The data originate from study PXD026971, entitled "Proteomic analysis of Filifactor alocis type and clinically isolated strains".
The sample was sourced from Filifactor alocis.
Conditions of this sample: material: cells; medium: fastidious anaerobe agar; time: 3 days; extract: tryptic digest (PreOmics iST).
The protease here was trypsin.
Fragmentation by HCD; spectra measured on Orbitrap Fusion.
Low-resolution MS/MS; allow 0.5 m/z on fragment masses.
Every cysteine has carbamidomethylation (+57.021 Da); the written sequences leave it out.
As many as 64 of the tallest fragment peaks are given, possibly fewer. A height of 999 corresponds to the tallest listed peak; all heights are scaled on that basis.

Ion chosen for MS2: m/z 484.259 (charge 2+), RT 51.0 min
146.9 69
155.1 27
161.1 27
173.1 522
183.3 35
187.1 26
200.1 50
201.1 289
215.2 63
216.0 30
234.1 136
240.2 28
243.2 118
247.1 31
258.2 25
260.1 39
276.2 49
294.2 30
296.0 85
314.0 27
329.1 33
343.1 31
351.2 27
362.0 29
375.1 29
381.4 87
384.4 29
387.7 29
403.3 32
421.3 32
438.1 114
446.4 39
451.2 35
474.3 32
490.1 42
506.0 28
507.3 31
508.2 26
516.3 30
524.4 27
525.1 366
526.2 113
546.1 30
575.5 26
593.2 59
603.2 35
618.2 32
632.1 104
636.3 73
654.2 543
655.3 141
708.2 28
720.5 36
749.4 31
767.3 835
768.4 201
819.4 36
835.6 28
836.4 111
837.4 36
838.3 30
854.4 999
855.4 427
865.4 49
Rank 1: ISIESGFSK
Probability: 0.99
Also possible: nothing close
Mods: none; Theoretical neutral mass: 966.5022 Da; Bonds covered: 7 of 8; Protein: Multifunctional fusion protein (secD, E8RKA1); Position in protein: 339-347; Precursor neutral mass: 966.503 Da
Ion assignments:
- y1, 146.9
- y2, 234.1
- y4, 438.1
- y5, 525.1
- y6, 654.2
- y7, 767.3
- y8, 854.4
- b2, 201.1
- b3, 314.0
- y6-18, 636.3
- y7-18, 749.4
- y8-18, 836.4
- b3-18, 296.0
- a2, 173.1
- y5 13C, 526.2
- y6 13C, 655.3
- y7 13C, 768.4
- y8 13C, 855.4